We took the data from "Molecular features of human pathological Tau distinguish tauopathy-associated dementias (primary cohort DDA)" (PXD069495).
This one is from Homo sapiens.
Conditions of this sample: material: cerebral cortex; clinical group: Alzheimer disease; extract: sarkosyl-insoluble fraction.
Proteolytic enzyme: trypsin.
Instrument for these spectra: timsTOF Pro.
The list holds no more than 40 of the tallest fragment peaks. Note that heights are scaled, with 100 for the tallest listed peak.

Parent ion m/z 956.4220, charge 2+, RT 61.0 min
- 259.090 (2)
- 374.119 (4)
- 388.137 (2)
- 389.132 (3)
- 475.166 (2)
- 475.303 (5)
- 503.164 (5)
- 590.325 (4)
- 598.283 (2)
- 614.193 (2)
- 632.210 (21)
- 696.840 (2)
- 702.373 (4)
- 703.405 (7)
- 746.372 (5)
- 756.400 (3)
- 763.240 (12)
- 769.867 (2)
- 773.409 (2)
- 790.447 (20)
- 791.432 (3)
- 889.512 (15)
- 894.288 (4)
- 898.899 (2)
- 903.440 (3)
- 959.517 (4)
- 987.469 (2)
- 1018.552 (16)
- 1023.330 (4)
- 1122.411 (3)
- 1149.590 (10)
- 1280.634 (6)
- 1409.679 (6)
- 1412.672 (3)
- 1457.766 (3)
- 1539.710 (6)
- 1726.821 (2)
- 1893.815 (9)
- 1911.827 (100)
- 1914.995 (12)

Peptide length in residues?
It contains 16 residues.

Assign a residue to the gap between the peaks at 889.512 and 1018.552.
Delta = 129.040; match: glutamate (E) (residue mass 129.043).

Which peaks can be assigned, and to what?
259.090 [internal EE], 374.119 [b3], 388.137 [internal EEE], 475.166 [a4], 475.303 [y4], 503.164 [b4], 590.325 [y5], 614.193 [b5-H2O], 632.210 [b5], 696.840 [y12-NH3^2], 703.405 [y6], 763.240 [b6], 769.867 [y13^2], 773.409 [y7-NH3], 790.447 [y7], 889.512 [y8], 894.288 [b7], 898.899 [y15^2], 1018.552 [y9], 1023.330 [b8], 1122.411 [b9], 1149.590 [y10], 1280.634 [y11], 1409.679 [y12], 1911.827 [precursor]

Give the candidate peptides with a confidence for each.
DEEEEMMEVSLDATKR
Assignment confidence: 99%

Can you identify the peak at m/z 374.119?
m/z: 374.119 | Ion: b3 | Description: the first 3 residues (DEE), charge 1+

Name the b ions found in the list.
b3, b4, b5, b6, b7, b8 and b9.

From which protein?
Tenascin-R (TNR, Q92752), residues 812 to 827.

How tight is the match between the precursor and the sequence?
The calculated m/z equals 956.4192; accordingly, the error equals +3.0 ppm.